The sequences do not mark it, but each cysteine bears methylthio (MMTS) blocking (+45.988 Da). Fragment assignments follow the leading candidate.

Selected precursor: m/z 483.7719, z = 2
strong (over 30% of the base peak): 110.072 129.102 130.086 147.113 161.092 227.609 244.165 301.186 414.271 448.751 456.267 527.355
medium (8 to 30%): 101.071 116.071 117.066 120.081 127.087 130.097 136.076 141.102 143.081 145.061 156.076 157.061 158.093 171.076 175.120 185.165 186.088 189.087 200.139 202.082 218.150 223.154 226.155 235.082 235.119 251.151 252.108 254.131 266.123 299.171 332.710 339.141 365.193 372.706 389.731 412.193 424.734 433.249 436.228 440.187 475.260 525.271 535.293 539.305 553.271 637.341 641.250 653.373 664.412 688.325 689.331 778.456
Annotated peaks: [(110.072, "immonium H"), (129.102, "y1-18"), (130.086, "y1-17"), (147.113, "y1"), (161.092, "a2"), (171.076, "b2-18"), (189.087, "b2"), (202.082, "int SN"), (223.154, "int HL-28"), (226.155, "y2-18"), (244.165, "y2"), (251.151, "int HL"), (252.108, "int NH"), (301.186, "y3"), (332.710, "y6^2"), (339.141, "int SNH"), (365.193, "int NHL"), (389.731, "y7^2"), (412.193, "a4"), (414.271, "y4"), (424.734, "y8-17^2"), (433.249, "y8^2"), (440.187, "b4"), (475.260, "precursor-17^2"), (527.355, "y5"), (553.271, "b5"), (664.412, "y6"), (778.456, "y7")]
Rank 1: TSNHLLGPK (90%)
PTMs: none
Theoretical neutral mass: 965.5294 Da
Error: -0.2 ppm
Explained intensity: 58%
Bonds covered: 8 of 8
Measured neutral mass: 965.529 Da
Order not shown by the fragments: none

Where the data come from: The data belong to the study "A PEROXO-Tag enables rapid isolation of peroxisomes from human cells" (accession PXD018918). Sample origin: Homo sapiens. Sample conditions: strain: HEK293T; material: whole-cell lysate; extract: none (whole-cell digest); pool: Control-PEROXO and HA-PEROXO cells combined, high pH fractionated. Proteolytic enzyme: trypsin. Source instrument: Q Exactive HF-X.